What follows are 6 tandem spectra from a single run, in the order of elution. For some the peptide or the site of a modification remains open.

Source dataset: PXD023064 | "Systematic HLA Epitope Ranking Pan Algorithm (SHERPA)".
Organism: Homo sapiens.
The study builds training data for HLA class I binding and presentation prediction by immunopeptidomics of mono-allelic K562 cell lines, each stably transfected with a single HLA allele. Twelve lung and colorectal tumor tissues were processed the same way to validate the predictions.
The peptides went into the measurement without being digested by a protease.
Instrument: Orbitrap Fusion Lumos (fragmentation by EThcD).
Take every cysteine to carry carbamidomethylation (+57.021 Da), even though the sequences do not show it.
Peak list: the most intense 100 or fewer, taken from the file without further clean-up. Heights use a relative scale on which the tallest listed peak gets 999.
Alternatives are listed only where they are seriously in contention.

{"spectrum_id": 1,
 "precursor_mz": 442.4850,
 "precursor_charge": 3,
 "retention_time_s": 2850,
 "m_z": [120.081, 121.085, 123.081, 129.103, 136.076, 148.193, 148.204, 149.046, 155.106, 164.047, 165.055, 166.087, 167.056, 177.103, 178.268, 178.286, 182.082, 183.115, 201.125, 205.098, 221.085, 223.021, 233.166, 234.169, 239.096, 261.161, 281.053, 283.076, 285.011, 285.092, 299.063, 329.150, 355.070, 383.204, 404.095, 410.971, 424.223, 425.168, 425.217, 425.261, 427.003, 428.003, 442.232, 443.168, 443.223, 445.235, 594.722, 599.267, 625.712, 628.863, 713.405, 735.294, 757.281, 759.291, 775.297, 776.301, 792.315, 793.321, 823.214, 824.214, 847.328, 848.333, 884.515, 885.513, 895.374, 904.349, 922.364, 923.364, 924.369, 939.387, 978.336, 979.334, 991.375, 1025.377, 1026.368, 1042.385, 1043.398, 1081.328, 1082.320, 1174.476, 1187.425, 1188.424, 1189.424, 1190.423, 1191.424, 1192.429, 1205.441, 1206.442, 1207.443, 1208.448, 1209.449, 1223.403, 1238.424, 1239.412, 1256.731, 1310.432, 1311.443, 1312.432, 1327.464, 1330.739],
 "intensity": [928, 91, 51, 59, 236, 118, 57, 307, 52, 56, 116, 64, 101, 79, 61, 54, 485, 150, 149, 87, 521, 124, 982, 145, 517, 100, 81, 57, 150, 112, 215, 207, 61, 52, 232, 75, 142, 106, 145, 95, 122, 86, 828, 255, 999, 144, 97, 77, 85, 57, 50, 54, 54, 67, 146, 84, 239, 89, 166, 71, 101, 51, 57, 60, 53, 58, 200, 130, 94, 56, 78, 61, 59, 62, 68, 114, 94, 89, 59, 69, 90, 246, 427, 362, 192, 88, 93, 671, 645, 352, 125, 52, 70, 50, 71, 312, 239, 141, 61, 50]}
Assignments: none
Possible peptides: unknown

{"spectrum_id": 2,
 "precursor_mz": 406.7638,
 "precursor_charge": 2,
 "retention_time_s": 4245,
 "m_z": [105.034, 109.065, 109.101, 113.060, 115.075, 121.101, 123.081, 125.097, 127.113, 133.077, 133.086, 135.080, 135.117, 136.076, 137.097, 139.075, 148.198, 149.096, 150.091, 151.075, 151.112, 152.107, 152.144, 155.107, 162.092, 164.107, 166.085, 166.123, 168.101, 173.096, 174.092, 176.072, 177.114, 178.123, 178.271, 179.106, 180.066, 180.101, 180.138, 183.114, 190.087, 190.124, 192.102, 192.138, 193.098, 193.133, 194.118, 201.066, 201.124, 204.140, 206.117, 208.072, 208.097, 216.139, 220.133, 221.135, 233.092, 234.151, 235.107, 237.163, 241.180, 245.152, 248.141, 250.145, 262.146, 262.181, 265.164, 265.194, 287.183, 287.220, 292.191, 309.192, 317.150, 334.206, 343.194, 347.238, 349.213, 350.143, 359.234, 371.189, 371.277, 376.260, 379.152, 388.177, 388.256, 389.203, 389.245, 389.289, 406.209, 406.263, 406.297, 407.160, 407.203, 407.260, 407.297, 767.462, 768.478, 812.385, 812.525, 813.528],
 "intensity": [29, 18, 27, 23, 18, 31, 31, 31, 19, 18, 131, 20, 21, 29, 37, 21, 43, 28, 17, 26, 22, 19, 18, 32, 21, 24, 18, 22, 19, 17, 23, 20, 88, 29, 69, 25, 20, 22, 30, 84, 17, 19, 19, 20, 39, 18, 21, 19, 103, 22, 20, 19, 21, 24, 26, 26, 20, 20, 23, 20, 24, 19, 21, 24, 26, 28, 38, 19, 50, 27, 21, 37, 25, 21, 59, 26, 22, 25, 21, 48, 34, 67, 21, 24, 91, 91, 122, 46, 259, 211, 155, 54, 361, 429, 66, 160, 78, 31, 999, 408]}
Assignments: none
Possible peptides: no peptide assigned

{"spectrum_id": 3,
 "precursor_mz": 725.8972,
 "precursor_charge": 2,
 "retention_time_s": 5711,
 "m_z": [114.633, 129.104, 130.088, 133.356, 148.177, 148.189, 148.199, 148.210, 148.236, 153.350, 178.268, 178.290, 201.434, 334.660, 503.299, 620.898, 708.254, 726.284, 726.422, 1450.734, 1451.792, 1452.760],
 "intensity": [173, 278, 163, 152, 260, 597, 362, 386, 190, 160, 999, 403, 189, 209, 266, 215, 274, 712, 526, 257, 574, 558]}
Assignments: none
Possible peptides: unassigned

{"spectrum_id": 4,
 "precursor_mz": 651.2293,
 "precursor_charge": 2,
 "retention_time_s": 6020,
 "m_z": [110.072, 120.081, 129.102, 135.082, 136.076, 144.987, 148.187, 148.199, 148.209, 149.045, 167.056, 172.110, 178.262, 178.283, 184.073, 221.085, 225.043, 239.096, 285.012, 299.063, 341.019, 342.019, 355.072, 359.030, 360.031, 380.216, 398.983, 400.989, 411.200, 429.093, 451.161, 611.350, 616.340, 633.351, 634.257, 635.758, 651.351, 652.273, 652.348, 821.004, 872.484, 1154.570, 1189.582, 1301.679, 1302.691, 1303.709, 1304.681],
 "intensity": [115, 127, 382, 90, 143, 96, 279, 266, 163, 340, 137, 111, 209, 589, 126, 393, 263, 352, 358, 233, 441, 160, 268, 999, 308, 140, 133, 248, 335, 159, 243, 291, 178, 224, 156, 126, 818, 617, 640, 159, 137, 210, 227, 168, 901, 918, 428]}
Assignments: none
Possible peptides: no peptide assigned

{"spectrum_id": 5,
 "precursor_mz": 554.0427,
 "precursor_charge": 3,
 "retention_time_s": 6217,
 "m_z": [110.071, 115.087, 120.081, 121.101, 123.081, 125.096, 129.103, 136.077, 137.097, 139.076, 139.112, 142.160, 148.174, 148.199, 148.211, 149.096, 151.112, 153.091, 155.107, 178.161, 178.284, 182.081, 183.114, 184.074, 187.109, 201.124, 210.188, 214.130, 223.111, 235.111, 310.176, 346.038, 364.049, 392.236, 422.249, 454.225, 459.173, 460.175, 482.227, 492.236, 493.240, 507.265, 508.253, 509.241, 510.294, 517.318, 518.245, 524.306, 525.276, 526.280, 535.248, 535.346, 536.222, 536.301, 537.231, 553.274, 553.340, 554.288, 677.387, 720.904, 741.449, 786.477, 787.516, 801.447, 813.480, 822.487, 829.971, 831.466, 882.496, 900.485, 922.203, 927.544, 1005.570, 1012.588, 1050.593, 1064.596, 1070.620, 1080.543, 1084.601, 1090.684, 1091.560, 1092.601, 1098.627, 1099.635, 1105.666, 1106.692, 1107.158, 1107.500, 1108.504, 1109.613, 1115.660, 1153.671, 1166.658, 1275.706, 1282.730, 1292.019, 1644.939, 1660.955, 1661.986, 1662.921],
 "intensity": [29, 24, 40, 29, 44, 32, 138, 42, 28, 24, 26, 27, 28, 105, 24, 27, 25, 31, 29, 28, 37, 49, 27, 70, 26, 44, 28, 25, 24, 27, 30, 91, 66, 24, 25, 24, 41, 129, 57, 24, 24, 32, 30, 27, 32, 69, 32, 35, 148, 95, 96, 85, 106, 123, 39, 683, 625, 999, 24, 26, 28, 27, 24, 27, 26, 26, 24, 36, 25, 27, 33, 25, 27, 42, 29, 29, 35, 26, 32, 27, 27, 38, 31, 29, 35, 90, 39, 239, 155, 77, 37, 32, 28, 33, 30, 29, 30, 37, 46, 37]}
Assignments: none
Possible peptides: no reliable match

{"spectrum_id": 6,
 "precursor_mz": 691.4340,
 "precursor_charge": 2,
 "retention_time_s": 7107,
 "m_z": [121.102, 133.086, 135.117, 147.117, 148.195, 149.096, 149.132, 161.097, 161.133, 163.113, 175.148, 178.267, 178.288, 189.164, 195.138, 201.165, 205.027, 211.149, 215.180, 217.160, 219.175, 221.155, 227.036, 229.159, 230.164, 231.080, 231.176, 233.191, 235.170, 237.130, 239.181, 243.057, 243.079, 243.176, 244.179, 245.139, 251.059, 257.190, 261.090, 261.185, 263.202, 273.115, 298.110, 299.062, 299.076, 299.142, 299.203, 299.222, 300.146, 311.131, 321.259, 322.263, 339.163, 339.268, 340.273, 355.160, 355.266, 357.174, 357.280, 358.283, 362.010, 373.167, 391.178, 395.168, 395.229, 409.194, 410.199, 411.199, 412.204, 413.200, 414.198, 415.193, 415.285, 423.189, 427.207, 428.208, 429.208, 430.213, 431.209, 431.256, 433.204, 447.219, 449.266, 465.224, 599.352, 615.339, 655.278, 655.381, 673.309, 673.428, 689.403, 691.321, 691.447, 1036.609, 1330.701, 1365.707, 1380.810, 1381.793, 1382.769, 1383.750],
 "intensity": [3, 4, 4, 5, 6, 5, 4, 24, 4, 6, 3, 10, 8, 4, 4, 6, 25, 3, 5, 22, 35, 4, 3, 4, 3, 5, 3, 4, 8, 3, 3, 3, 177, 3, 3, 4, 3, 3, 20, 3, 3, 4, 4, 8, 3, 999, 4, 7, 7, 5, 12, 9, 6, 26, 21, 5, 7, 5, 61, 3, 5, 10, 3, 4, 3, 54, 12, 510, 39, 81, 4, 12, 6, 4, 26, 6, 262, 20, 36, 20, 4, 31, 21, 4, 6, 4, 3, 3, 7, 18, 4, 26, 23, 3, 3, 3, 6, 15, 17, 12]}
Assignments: none
Possible peptides: unidentified